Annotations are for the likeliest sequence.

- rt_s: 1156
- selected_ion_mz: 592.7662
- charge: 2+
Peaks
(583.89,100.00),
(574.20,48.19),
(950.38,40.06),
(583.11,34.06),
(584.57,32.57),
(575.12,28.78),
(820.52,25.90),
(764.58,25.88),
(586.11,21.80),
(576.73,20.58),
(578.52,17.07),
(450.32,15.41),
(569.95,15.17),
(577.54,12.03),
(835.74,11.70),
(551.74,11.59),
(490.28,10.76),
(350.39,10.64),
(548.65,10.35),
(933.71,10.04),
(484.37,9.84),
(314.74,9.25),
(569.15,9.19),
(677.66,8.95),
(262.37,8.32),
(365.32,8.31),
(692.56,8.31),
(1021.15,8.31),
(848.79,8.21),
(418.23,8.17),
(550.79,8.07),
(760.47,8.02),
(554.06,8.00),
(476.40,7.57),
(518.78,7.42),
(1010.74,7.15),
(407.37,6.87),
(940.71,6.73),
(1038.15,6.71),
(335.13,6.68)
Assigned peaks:
mz,ion
350.39,b_3
450.32,y_4
490.28,b_5-H2O
578.52,y_5
583.89,prec-H2O^2
677.66,y_6
764.58,y_7
835.74,y_8
933.71,y_9-NH3
950.38,y_9
1010.74,a_10
Best candidate: FSDASVQGDMK
Match confidence: almost certain
Runners-up: none
PTMs: none
Matched intensity: 39%
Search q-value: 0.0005

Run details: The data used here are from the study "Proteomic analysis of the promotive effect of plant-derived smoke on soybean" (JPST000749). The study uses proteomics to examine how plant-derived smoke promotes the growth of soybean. Conditions of this sample: organism: Glycine max (soybean). Digested with trypsin. The data come from LTQ Orbitrap. Low-resolution MS/MS; allow 0.5 m/z on fragment masses.